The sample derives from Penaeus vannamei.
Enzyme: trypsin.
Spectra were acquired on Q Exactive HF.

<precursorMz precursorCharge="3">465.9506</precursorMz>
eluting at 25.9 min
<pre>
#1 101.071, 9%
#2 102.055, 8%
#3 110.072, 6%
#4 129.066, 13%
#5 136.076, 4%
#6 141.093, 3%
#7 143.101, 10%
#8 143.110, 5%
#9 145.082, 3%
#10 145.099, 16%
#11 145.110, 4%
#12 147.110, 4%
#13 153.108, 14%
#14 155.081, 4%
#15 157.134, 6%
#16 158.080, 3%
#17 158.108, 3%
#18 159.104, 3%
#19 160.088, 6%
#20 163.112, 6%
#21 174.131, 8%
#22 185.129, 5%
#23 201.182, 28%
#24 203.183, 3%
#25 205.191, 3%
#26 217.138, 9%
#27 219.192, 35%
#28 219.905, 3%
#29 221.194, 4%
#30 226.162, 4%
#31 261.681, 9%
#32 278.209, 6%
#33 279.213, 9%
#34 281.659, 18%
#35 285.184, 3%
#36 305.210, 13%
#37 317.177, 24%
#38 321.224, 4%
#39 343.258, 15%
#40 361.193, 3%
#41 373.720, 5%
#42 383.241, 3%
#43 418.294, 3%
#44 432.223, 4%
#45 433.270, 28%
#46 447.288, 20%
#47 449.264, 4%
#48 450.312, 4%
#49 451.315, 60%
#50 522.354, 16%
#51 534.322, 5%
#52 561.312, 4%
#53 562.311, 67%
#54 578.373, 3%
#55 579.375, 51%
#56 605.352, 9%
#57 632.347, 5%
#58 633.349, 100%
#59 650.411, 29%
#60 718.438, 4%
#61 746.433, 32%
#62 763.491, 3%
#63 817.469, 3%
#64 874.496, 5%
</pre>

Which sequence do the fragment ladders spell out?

A precursor at m/z 465.9506 with charge 3+ means a neutral mass of 1394.830 Da.

Take water plus a proton (19.018) as the start and read the y series from the C-terminus:
y1 451.315: +432.297 = K(+304.21)
y2 522.354: +71.039 = A
y3 579.375: +57.021 = G
y4 650.411: +71.036 = A
y5 763.491: +113.080 = L/I
Whole peptide (MH+) minus the last y ion: 632.35 = an unread stretch

b series read N-terminus first; origin at a proton (1.007):
b1 433.270: +432.263 = Q with the terminal +304.21
b2 562.311: +129.041 = E
b3 633.349: +71.038 = A
b4 746.433: +113.084 = L/I
b5 817.469: +71.036 = A
b6 874.496: +57.027 = G
What remains between the final b ion and the whole peptide (MH+, less water)? 503.33 = possibly A + K(+304.21) (order not shown)

We match the spectrum to [iTRAQ8plex]-QEALAGAK[iTRAQ8plex], calculated mass 1394.834 Da. The masses do not tell L from I, so that choice is not read from the ladders.

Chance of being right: 99%
Fragment assignments: 101.071 -> Q immonium | 102.055 -> E immonium | 129.066 -> internal-AG | 157.134 -> internal-AL-28 | 185.129 -> internal-AL | 226.162 -> y1(2+) | 261.681 -> y2(2+) | 305.210 -> cleaved tag | 433.270 -> b1 | 451.315 -> y1 | 522.354 -> y2 | 534.322 -> a2 | 562.311 -> b2 | 579.375 -> y3 | 605.352 -> a3 | 633.349 -> b3 | 650.411 -> y4 | 718.438 -> a4 | 746.433 -> b4 | 763.491 -> y5 | 817.469 -> b5 | 874.496 -> b6